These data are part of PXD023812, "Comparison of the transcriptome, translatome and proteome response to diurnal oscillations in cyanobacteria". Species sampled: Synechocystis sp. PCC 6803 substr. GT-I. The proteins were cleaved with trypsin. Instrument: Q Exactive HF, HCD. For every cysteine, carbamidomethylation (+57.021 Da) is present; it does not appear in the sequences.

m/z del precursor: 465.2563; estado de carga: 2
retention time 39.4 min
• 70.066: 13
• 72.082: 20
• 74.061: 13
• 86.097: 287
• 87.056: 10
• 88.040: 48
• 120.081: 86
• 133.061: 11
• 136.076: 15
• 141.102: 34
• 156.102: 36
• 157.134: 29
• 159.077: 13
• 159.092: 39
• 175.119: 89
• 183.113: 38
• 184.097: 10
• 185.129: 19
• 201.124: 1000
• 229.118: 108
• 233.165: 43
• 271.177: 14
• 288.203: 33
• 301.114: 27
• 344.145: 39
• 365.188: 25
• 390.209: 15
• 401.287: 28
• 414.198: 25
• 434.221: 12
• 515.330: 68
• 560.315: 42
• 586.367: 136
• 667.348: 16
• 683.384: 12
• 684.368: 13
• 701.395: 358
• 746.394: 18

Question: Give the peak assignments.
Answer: L/I immonium at 86.097 | N immonium at 87.056 | a1 at 88.040 | y1 at 175.119 | a2 at 201.124 | b2 at 229.118 | y2-NH3 at 271.177 | y2 at 288.203 | int. DAN at 301.114 | b3 at 344.145 | y3 at 401.287 | int. IDAN at 414.198 | y4 at 515.330 | y5 at 586.367 | y6-H2O at 683.384 | y6-NH3 at 684.368 | y6 at 701.395

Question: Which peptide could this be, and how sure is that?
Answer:
1. DIDANLIR (firm)

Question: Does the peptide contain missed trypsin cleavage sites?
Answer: No missed sites.

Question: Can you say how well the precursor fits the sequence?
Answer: The computed m/z is 465.2562; the error is therefore +0.3 ppm.

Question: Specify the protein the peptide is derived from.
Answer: Uracil phosphoribosyltransferase (upp, P72753), residues 157 to 164.

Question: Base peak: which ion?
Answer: m/z 201.124 corresponds to a2, i.e. the first 2 residues (DI), charge 1+, minus CO.